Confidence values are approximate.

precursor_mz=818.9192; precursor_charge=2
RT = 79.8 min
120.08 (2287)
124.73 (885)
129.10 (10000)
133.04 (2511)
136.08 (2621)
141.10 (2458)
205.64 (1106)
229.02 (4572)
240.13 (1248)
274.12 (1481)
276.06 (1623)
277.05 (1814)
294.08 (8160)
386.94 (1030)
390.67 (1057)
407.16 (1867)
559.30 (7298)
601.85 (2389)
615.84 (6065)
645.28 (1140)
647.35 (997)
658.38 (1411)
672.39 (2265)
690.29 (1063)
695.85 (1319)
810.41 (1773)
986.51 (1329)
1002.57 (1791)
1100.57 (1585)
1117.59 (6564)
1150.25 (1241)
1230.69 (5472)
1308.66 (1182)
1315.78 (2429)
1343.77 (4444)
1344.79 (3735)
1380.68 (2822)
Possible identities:
1. KQTFERLVDIIC(cam)D (0.90)
PTMs: carbamidomethylation on C12; Monoisotopic mass: 1635.8290 Da; Precursor error: -3.2 ppm; Species: Homo sapiens; Precursor neutral mass: 1635.824 Da
Assignments: F immonium 120.08, C(cam) immonium 133.04, b2-NH3 240.13, internal IC(cam) 274.12, y2-H2O 276.06, y2 294.08, y3 407.16, b9++ 559.30, b10++ 615.84, b11++ 672.39, p-NH3++ 810.41, y8-NH3 986.51, b8 1002.57, b9-NH3 1100.57, b9 1117.59, b10 1230.69, a11 1315.78, b11 1343.77, y11 1380.68

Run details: The sample was sourced from Homo sapiens. Sample details: material: frontal cortex; clinical group: Alzheimer's disease. The enzyme used for digestion was Lys-N. Instrument: Orbitrap Eclipse, HCD.